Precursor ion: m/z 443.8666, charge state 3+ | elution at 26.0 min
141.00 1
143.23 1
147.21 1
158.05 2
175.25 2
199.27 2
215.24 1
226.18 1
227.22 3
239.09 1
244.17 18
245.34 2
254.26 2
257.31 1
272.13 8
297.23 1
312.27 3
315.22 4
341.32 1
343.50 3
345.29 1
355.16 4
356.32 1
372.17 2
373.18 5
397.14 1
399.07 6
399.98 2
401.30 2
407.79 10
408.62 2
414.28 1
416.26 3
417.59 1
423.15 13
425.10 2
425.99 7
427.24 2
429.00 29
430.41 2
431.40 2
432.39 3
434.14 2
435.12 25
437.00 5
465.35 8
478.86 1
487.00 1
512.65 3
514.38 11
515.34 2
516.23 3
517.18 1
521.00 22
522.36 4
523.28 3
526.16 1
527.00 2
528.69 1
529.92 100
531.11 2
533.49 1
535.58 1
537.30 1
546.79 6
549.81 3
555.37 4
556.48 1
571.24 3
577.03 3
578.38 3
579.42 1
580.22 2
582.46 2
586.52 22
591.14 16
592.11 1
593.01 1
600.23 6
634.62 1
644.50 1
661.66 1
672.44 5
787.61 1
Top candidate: (cam)-TLEDQMNEHR, probability 85%; else something unlisted, probability 15%
Modified residues: carbamidomethylation on the N-terminus | Molecular formula: C52H84N18O21S | Theoretical neutral mass: 1328.5779 Da | Explained intensity: 49% | Cleavages seen: 7 of 9 | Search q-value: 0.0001 | Species: Mus musculus | Measured neutral mass: 1328.578 Da
Fragment annotation:
ion	m/z
y1	175.25
a2	244.17
b2	272.13
y2	312.27
a3	373.18
y6(2+)	407.79
y3-H2O	423.15
y7(2+)	465.35
b4	516.23
b4 isotope	517.18
y8-H2O(2+)	521.00
y8(2+)	529.92
y4	555.37
y4 isotope	556.48
y9(2+)	586.52

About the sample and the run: Organism(s): Mus musculus. Recorded for this sample: strain: C57BL/6J; material: soleus muscle; treatment: hypergravity. Enzyme: trypsin. Analysis was carried out on LTQ Orbitrap Elite. The fragment scans are low resolution (about ±0.5 m/z).